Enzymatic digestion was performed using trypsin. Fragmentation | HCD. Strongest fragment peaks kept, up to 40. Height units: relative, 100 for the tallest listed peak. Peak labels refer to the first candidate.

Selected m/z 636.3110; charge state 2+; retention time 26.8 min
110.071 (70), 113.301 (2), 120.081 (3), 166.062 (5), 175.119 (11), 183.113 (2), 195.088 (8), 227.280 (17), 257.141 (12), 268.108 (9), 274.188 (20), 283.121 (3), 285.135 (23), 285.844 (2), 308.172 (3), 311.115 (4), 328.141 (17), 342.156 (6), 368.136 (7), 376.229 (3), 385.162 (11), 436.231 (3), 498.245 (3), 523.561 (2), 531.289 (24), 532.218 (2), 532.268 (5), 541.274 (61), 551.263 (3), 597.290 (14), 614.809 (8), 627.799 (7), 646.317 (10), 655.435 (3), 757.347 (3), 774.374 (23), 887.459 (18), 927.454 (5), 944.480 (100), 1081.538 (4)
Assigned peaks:
175.12: y1
274.19: y2
531.29: y4
646.32: y5
774.37: y6
887.46: y7
944.48: y8
1081.54: y9
541.27: y9²⁺
328.14: b2
385.16: b3
498.25: b4
757.35: y6-NH3
927.45: y8-NH3
532.27: y9-H2O²⁺
627.80: precursor-NH3²⁺
195.09: int HG
308.17: int HGL
436.23: int HGLQ
110.07: immonium H
120.08: immonium F
Likeliest peptide: (+43.01)-FHGLQDQEVR [0.85]
Modifications: carbamylation on the N-terminus | Monoisotopic mass: 1270.6054 Da | Precursor error: +1.6 ppm | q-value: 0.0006 | Measured neutral mass: 1270.607 Da | Residues the ladder does not order: Q7-E8